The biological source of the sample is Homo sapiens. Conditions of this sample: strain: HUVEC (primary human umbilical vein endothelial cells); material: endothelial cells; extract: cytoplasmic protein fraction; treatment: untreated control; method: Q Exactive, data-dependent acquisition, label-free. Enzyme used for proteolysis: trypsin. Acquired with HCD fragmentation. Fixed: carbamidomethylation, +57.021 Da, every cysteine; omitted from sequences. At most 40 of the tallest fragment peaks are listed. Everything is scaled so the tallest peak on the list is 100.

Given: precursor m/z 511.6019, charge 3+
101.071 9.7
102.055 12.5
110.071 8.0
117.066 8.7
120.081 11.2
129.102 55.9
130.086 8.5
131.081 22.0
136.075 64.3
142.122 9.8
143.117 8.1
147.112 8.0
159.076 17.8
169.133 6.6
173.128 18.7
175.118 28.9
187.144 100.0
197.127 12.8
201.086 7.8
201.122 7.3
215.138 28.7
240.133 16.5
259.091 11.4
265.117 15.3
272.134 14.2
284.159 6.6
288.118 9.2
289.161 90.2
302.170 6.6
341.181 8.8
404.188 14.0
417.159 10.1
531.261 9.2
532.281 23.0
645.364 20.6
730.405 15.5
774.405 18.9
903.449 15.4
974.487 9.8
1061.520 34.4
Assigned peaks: none made
Peptide matches: unknown
Observed mass: 1531.784 Da